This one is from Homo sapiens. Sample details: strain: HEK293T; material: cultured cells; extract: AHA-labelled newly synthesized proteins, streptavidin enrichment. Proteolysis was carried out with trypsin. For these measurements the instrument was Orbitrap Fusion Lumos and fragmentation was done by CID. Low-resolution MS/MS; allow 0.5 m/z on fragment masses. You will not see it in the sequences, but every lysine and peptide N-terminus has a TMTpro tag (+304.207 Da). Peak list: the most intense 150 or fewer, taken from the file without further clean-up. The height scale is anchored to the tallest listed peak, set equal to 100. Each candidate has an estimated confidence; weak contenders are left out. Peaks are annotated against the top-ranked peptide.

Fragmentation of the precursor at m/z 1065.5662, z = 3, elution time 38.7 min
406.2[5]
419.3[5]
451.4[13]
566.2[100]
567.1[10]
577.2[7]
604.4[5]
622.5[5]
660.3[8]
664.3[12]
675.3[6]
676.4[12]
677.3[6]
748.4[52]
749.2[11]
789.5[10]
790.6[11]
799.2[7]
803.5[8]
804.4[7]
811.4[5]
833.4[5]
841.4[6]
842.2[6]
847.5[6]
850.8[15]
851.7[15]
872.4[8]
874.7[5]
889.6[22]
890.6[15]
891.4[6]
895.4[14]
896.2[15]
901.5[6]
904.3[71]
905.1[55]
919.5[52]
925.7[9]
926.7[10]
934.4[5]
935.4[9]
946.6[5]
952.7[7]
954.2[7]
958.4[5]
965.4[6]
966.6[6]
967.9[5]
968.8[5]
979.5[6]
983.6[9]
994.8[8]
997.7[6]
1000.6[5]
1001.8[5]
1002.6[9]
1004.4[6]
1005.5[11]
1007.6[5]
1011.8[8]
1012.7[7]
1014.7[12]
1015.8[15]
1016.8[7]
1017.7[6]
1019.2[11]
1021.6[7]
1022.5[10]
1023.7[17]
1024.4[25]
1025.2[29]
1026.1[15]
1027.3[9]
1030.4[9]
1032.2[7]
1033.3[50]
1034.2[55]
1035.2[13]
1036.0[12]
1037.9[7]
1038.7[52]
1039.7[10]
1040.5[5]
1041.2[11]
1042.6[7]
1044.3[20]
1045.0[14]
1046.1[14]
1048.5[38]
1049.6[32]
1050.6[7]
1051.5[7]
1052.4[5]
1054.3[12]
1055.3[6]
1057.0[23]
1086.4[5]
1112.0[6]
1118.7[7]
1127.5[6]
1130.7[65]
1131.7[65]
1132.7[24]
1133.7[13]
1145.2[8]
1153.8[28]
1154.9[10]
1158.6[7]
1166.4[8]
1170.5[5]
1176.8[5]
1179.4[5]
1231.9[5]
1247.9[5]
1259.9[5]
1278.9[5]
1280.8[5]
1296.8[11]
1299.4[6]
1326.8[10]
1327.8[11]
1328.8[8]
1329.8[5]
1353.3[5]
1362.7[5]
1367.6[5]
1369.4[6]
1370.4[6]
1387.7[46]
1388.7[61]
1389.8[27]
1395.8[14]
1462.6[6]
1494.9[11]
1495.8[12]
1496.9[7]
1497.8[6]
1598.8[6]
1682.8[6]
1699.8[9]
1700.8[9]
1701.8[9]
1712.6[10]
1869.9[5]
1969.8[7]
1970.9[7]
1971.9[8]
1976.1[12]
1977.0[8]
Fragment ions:
- 451.4: y1 +K
- 1130.7: y8
- 566.2: y8++
- 1326.8: y10 +PV
- 1494.9: y12 +PA
- 748.4: y12++
- 904.3: y15++ +PN(+0.98)T
- 1019.2: y17++ +TQ
- 1153.8: y20++ +PGD
- 1247.9: y22++ +ST
- 406.2: b1 +T
- 889.6: b6
- 1158.6: b9 +PGD
- 1387.7: b11 +TQ
- 850.8: b14++ +PN(+0.98)T
- 935.4: b16++ +PA
- 983.6: b17++ +P
- 1033.3: b18++ +V
- 919.5: y6-NH3
- 789.5: y13-H2O++
- 890.6: b6 M+1
- 1495.8: y12 M+1
Call: TPTPSTPGDTQPN(+0.98)TPAPVPPAEDGIK [speculative]; alternatively TPTPSTPGDTQ(+0.98)PNTPAPVPPAEDGIK [speculative]; alternatively TPTPSTPGDTQPNTPAPVPPAEDGIK as its M+1 isotope [speculative]